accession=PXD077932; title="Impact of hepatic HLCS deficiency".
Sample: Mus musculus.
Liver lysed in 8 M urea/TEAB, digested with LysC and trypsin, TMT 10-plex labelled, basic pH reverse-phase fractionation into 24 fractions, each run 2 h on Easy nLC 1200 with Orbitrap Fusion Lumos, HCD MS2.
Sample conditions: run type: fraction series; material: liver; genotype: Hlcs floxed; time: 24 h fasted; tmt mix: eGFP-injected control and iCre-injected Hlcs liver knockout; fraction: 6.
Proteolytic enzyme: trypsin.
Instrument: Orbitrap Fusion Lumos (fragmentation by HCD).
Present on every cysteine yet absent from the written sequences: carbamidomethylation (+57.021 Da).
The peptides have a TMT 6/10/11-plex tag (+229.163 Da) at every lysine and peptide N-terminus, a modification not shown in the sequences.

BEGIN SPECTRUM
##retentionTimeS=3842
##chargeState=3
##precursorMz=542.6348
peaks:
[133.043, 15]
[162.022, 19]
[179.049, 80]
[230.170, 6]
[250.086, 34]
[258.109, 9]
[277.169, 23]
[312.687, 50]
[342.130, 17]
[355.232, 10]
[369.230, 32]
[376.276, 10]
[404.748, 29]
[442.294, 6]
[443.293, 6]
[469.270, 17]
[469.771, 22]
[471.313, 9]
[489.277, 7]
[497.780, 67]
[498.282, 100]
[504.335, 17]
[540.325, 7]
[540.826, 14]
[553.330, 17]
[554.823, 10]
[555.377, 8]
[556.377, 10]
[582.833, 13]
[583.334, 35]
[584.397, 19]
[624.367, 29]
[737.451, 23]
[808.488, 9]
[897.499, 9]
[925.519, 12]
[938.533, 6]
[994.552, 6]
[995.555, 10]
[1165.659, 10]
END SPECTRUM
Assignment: VSHALAEGLGVIAC [99%]
Elemental formula: C68[13C]4H121N18[15N]O21S
Precursor error: +1.0 ppm
Intensity explained: 55%
Cleavages seen: 9 of 13
Source protein: Triosephosphate isomerase (Tpi1, P17751)
Neutral mass: 1624.883 Da
Specificity: one end was not made by the enzyme
Order taken from the database: V1-H3, L9-G10, V11-I12
Interpreted peaks:
mz,ion
133.04,imm C(cam)
179.05,y1
230.17,cleaved tag
250.09,y2
258.11,internal AEG
277.17,b3++
312.69,b4++
369.23,b5++
404.75,b6++
469.27,b7++
497.78,b8++
553.33,b3
582.83,b10++
624.37,b4
737.45,b5
808.49,b6
994.55,b8